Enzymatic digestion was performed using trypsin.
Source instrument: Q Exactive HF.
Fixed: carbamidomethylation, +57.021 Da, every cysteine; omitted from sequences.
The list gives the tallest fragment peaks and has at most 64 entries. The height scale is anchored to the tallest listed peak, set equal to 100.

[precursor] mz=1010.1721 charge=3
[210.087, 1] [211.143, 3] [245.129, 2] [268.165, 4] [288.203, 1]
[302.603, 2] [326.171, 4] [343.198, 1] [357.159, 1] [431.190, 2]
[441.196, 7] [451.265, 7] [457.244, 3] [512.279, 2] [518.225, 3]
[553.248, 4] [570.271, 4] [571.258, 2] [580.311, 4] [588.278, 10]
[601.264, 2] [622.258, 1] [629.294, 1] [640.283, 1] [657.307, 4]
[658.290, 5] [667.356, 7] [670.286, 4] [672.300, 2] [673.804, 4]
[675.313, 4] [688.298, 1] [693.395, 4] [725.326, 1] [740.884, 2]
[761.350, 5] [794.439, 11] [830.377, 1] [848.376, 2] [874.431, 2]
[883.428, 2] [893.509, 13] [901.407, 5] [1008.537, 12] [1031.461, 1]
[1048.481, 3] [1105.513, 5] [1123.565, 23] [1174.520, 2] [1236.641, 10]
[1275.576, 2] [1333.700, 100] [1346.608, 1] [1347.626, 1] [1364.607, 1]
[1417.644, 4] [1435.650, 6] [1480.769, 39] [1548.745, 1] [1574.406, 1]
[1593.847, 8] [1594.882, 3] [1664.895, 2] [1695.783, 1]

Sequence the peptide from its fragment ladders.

The neutral mass of the precursor (m/z 1010.1721, 3+) is 3027.494 Da.

y series | from C-terminus | start H2O + H+ (19.018):
y2 288.203: +269.185 = a gap (could be L/I + R, in either order)
y3 451.265: +163.062 = Y
y4 580.311: +129.046 = E
y5 693.395: +113.084 = L/I
y6 794.439: +101.044 = T
y7 893.509: +99.070 = V
y8 1008.537: +115.028 = D
y9 1123.565: +115.028 = D
y10 1236.641: +113.076 = L/I
y11 1333.700: +97.059 = P
y12 1480.769: +147.069 = F
y13 1593.847: +113.078 = L/I
y14 1664.895: +71.048 = A
The whole peptide (MH+) lies 1363.61 above the last y ion, matching a gap of unknown composition

Start at 1.007 (a proton) and follow the b series from the N-terminus:
b ion 343.198: +342.191 = a gap (could be R + W, in either order)
b ion 457.244: +114.046 = N
b ion 588.278: +131.034 = M
b ion 675.313: +87.035 = S
b ion 901.407: +226.094 = a gap (could be E + P, in either order)
b ion 1048.481: +147.074 = F
b ion 1105.513: +57.032 = G
b ion 1435.650: +330.137 = a gap of unknown composition
b ion 1548.745: +113.095 = L/I

The complement of y 1664.895 lies 259.10 from b 1105.513: a gap (could be C(+57.02) + V, or M + Q, in either order)

Partial sequence: <gap 342.191>NMS<gap 226.094>FG<gap 259.10>ALFPLDDVTLEY<gap 269.185>. Read L as L or I.

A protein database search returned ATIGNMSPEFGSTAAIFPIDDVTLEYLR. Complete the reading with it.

Gap 342.191 -> ATIG (342.190)
Gap 226.094 -> PE (226.095)
Gap 259.10 -> STA (259.117)
Gap 269.185 -> LR (269.185)
Peptide mass: 3027.490 Da (calculated).

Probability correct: 99%
Explained peaks: [(1333.70, "y11"), (1480.77, "y12"), (1123.57, "y9"), (893.51, "y7"), (1008.54, "y8"), (794.44, "y6"), (1236.64, "y10"), (588.28, "b6"), (1593.85, "y13"), (667.36, "y11 2+"), (441.20, "int. PIDD"), (451.27, "y3"), (1435.65, "b15"), (901.41, "b9"), (1105.51, "b11"), (658.29, "b7-NH3"), (326.17, "int. PID"), (675.31, "b7"), (570.27, "b6-H2O"), (580.31, "y4"), (268.17, "b3-H2O"), (657.31, "b7-H2O"), (693.40, "y5"), (1417.64, "b15-H2O"), (1048.48, "b10"), (457.24, "b5"), (518.23, "int. PEFGS"), (211.14, "int. PI"), (1174.52, "b12-H2O"), (571.26, "b6-NH3"), (740.88, "y12 2+"), (1664.90, "y14"), (1275.58, "b13-H2O"), (245.13, "int. FP"), (431.19, "int. PEFG"), (1364.61, "b14"), (1548.75, "b16"), (343.20, "b4"), (288.20, "y2"), (1695.78, "b17"), (1346.61, "b14-H2O"), (1031.46, "b10-NH3")]